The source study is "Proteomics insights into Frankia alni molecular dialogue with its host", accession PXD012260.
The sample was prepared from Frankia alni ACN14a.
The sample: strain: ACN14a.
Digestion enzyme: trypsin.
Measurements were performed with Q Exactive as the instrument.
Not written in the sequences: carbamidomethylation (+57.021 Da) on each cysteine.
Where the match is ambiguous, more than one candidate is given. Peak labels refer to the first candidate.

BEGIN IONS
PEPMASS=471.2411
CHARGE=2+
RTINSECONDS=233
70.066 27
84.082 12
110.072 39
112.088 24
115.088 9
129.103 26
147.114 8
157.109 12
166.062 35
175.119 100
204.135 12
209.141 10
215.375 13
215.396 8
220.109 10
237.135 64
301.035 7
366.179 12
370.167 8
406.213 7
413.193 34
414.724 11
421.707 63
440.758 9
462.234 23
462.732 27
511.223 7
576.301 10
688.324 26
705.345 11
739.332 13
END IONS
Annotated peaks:
- 175.119: y1+ +R
- 576.301: y5+
- 705.345: y6+ +E
- 421.707: y7++ +H
- 237.135: b2+ +VH
- 366.179: b3+ +E
- 157.109: y1-H2O+
- 688.324: y6-NH3+
- 413.193: y7-NH3++
- 209.141: a2+
- 462.234: p-H2O++
- 462.732: p-NH3++
- 110.072: immonium H
- 112.088: immonium R-NH3
Potential peptides:
1) VHEGGMRR: 98%
PTMs: none
Calculated mass: 940.4661 Da
Explained intensity: 67%
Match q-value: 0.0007
Organism: Frankia alni
Observed mass: 940.468 Da
Stretches of unproven order: G4-R7